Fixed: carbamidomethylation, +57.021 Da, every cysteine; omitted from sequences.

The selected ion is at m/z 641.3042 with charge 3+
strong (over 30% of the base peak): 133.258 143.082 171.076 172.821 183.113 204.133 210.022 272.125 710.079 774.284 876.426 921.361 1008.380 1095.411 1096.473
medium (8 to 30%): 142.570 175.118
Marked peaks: b2 143.082, y7 876.426, b3 272.125, y2 204.133
Proposed sequence: AAEVDMTSQLHDKYEGK
Probability: 0.90
Lower-ranked matches: none close
Mods: none; Molecular formula: C81H128N22O30S; Precursor mass error: +1.1 ppm; Backbone bonds with an ion: 4 of 16; Taxon: Streptococcus pneumoniae; Neutral mass: 1920.891 Da; Residues whose order the peaks leave open: V4-L10, H11-E15, G16-K17

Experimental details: This one is from Streptococcus pneumoniae TIGR4. Conditions of this sample: strain: TIGR4; material: purified 70S ribosome; genotype: wild type; extract: in-gel trypsin digest, three gel slices. enzyme=trypsin. The instrument in this experiment was Q Exactive HF.